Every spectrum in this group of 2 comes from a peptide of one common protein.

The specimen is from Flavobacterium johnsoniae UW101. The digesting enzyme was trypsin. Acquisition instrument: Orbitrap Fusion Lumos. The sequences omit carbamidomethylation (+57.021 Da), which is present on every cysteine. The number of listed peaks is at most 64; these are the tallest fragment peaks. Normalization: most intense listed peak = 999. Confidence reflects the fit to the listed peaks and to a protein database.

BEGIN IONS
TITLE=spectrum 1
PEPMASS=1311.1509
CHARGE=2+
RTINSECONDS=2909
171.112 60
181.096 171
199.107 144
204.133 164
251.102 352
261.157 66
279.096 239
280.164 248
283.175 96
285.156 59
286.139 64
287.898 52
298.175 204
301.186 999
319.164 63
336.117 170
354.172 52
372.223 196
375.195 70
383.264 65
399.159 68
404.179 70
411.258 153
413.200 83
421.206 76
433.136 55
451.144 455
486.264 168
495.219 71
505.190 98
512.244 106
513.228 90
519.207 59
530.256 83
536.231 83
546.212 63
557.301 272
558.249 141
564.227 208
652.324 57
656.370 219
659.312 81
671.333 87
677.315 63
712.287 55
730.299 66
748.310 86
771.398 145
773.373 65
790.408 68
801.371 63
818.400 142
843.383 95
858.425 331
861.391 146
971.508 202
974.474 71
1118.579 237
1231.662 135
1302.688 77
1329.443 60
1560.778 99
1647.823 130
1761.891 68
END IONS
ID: DYGDLPTVLSGNSAIFISDVANAPGK
Match confidence: near certain
Not ruled out: none in contention
Fragment assignments:
* 171.112 = int. VA
* 181.096 = int. PT-18
* 199.107 = int. PT
* 204.133 = y2
* 251.102 = a2
* 261.157 = int. IF
* 279.096 = b2
* 280.164 = int. PTV-18
* 283.175 = y3-18
* 285.156 = int. VAN
* 286.139 = int. GDL
* 298.175 = int. PTV
* 301.186 = y3
* 336.117 = b3
* 354.172 = int. ANAP
* 372.223 = y4
* 411.258 = int. LPTV
* 433.136 = b4-18
* 451.144 = b4
* 486.264 = y5
* 536.231 = a5
* 546.212 = b5-18
* 557.301 = y6
* 564.227 = b5
* 656.370 = y7
* 771.398 = y8
* 843.383 = b8-18
* 858.425 = y9
* 861.391 = b8
* 971.508 = y10
* 974.474 = b9
* 1118.579 = y11
* 1231.662 = y12
* 1302.688 = y13
* 1647.823 = y17

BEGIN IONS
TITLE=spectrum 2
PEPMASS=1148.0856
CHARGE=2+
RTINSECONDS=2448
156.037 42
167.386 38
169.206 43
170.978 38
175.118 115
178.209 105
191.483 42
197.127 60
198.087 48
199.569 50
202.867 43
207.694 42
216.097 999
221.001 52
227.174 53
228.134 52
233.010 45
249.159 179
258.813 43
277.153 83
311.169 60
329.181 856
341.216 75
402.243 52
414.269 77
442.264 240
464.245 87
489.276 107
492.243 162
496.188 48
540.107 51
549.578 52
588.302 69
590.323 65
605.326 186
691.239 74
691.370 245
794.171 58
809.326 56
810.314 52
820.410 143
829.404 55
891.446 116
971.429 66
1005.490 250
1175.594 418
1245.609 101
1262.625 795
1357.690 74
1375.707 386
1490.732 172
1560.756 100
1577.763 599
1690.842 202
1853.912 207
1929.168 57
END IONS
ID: TNIIYISDISGLNAETTSNLR
Match confidence: near certain
Not ruled out: none in contention
Fragment assignments:
* 175.118 = y1
* 198.087 = b2-18
* 216.097 = b2
* 227.174 = int. II
* 228.134 = int. NI
* 249.159 = int. IY-28
* 277.153 = int. IY
* 311.169 = b3-18
* 329.181 = b3
* 341.216 = int. NII
* 402.243 = y3
* 414.269 = a4
* 442.264 = b4
* 489.276 = y4
* 588.302 = y11^2+
* 590.323 = y5
* 605.326 = b5
* 691.370 = y6
* 820.410 = y7
* 891.446 = y8
* 1005.490 = y9
* 1175.594 = y11
* 1245.609 = y12-17
* 1262.625 = y12
* 1357.690 = y13-18
* 1375.707 = y13
* 1490.732 = y14
* 1577.763 = y15
* 1690.842 = y16
* 1853.912 = y17

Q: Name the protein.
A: Large ribosomal subunit protein uL10 (rplJ, A5FIJ1).

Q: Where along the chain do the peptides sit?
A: TNIIYISDISGLNAETTSNLR (20-40), DYGDLPTVLSGNSAIFISDVANAPGK (68-93).

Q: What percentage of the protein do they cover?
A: 47 of 167 amino acid residues (28%).